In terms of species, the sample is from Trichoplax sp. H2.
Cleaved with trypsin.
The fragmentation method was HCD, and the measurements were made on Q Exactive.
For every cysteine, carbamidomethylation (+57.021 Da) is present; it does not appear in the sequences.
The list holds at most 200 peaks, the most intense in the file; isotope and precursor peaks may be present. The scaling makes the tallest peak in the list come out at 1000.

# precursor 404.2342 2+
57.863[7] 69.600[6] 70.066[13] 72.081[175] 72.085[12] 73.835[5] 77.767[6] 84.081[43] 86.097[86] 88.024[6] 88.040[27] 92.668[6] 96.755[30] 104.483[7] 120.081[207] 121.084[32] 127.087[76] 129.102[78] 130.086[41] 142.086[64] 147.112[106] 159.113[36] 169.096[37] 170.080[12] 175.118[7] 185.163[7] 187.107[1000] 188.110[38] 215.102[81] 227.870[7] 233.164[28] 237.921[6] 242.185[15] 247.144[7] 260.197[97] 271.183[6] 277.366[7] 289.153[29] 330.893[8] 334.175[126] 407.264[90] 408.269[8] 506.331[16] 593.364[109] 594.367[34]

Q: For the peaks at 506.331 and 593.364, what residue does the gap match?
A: The gap equals 87.033 and corresponds to serine (S), which has a residue mass of 87.032.

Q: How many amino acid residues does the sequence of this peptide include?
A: The peptide has 7 residues.

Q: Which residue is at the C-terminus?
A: K = lysine.

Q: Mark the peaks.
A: 147.11 y1 +K, 260.20 y2 +L, 407.26 y3 +F, 506.33 y4 +V, 593.36 y5 +S, 215.10 b2 +DV, 129.10 y1-H2O, 130.09 y1-NH3, 242.19 y2-H2O, 88.04 a1, 187.11 a2, 247.14 int VF, 334.18 int SVF, 72.08 immonium V, 84.08 immonium K-NH3, 86.10 immonium L/I, 120.08 immonium F, 121.08 immonium F isotope, 188.11 a2 isotope, 408.27 y3 isotope, 594.37 y5 isotope

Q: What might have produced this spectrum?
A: DVSVFLK (prob. 99%)